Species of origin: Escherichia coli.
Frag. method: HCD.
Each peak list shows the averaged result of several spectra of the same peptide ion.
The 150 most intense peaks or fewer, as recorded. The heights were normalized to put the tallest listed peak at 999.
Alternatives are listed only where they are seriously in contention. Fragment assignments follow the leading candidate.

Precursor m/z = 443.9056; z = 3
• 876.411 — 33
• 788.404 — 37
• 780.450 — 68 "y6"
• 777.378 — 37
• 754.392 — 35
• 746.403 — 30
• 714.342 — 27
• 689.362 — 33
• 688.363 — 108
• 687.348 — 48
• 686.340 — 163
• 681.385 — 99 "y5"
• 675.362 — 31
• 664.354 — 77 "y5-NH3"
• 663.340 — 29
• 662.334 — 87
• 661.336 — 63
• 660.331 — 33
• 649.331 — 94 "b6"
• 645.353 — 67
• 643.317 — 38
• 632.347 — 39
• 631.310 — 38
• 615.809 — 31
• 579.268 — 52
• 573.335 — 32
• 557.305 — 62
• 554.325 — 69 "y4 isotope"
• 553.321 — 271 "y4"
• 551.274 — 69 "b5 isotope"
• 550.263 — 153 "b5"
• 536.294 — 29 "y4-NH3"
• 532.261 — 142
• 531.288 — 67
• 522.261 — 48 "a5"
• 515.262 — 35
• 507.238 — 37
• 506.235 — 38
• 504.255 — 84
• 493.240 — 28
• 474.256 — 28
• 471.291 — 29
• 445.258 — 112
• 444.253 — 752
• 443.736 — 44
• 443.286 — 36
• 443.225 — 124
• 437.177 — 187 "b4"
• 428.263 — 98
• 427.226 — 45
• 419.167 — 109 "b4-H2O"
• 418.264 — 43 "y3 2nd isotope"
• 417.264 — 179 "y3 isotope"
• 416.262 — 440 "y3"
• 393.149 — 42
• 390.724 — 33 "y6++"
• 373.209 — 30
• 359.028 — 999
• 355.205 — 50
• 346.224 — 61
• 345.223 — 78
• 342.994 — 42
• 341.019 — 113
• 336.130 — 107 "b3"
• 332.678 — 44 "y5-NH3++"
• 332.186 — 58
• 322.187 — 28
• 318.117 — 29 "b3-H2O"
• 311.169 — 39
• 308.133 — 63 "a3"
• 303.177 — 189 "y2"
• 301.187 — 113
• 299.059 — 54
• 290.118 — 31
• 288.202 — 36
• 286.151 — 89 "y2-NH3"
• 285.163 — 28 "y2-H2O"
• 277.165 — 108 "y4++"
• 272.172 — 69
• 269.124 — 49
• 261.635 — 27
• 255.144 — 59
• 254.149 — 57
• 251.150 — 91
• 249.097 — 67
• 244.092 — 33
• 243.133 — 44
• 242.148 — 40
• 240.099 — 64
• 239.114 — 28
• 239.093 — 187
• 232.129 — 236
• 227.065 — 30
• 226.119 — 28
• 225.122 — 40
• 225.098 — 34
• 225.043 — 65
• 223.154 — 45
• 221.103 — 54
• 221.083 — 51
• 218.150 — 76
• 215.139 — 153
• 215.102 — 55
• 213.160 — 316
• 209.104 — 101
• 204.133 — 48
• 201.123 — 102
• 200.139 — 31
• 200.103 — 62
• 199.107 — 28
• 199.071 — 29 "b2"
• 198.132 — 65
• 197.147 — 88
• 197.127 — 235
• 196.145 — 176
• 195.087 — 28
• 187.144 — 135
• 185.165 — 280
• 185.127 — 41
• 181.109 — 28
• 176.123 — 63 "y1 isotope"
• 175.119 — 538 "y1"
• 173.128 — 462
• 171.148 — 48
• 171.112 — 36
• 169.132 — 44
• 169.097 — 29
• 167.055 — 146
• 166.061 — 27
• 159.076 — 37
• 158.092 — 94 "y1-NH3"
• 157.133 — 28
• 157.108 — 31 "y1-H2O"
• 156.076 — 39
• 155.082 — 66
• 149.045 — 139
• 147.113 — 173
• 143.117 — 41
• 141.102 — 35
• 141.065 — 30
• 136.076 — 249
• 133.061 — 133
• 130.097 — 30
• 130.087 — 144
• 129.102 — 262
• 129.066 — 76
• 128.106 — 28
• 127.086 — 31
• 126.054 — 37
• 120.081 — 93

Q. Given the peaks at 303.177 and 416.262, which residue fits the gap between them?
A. The residue matching the gap of 113.085 is leucine or isoleucine (L/I), residue mass 113.084.

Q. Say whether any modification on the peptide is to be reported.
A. Yes, the peptide has cyclisation to pyroglutamate on Q1.

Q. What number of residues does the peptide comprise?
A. Peptide length = 11 residues.

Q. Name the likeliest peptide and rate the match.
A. {"Q[Gln->pyro-Glu]SHTLVQHIQR": 0.99}